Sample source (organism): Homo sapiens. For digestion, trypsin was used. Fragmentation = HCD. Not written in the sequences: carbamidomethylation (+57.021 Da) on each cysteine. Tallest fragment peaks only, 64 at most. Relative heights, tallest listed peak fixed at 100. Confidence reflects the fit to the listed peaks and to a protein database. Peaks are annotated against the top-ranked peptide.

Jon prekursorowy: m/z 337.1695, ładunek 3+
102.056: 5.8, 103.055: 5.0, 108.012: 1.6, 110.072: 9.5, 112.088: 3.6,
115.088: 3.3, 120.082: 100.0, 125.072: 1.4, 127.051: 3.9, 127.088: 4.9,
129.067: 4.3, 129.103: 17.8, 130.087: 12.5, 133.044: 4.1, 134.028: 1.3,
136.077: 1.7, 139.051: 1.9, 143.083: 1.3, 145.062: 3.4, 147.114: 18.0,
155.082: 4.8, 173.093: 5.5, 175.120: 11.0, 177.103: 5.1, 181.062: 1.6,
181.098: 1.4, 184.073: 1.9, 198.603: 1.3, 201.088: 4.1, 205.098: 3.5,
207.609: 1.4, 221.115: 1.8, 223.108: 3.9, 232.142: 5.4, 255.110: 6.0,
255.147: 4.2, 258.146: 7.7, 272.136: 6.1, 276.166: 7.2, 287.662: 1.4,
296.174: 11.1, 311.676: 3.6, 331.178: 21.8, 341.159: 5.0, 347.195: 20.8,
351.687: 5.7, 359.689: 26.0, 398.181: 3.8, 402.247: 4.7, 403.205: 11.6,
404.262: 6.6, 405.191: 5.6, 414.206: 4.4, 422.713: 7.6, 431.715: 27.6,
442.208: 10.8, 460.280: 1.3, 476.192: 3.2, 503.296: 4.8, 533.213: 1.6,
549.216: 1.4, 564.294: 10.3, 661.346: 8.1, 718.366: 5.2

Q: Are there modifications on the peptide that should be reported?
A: No.

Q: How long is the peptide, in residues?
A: 9 residues in total.

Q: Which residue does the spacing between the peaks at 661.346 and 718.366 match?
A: The distance between the peaks is 57.020, which fits the residue mass of glycine (G), 57.021.

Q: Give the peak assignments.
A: y1 +R at 175.12 | y2 +T at 276.17 | y3 +K at 404.26 | y4 +C at 564.29 | y5 +P at 661.35 | y5^2 at 331.18 | y6 +G at 718.37 | y6^2 at 359.69 | y7^2 +S at 403.21 | y8^2 +G at 431.72 | b2 +FG at 205.10 | y8-H2O^2 at 422.71 | a2 at 177.10 | internal GS-H2O at 127.05 | internal GP-CO at 127.09 | internal GS at 145.06 | internal GP at 155.08 | immonium R-NH3 at 112.09 | immonium F at 120.08 | immonium C(cam) at 133.04

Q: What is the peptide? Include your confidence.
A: FGSGPCKTR [0.99]

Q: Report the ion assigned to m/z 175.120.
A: The peak at m/z 175.120 belongs to y1, i.e. the last residue (R), charge 1+.

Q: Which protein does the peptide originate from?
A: Adipocyte plasma membrane-associated protein (APMAP, Q9HDC9), residues 135 to 143.

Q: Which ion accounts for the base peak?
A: m/z 120.082 is labelled immonium F, which refers to the immonium ion of phenylalanine.